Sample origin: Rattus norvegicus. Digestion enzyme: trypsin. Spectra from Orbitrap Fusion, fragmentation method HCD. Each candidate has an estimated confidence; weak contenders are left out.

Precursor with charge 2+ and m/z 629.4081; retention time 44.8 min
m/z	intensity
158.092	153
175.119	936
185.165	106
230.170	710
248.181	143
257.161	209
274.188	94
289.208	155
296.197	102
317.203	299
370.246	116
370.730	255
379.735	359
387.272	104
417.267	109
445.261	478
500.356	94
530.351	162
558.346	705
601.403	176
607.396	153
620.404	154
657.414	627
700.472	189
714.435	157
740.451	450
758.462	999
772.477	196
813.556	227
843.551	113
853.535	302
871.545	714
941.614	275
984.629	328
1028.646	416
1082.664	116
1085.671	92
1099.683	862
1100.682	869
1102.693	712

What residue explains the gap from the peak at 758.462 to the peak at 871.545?
The residue mass of leucine or isoleucine (L/I) is 113.084, which matches the gap of 113.083.

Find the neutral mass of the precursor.
Neutral mass = 2 × (m/z − 1.00728) = 1256.802 Da.

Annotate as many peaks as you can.
175.119  y1 +R
274.188  y2 +V
387.272  y3 +L
500.356  y4 +L
601.403  y5 +T
700.472  y6 +V
813.556  y7 +L
941.614  y8 +Q
317.203  b1 +(tmt)-S
445.261  b2 +Q
558.346  b3 +L
657.414  b4 +V
758.462  b5 +T
871.545  b6 +L
984.629  b7 +L
158.092  y1-NH3
257.161  y2-NH3
370.246  y3-NH3
740.451  b5-H2O
853.535  b6-H2O
289.208  a1
417.267  a2
530.351  a3
843.551  a6
620.404  precursor-H2O^2+
230.170  intact tag

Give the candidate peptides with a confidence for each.
(tmt)-SQLVTLLVR
How sure: very high

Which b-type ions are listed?
b1, b2, b3, b4, b5, b6 and b7.

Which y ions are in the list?
y1, y2, y3, y4, y5, y6, y7 and y8.

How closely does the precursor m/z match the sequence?
That is an error of -0.2 ppm, since the calculated m/z is 629.4082.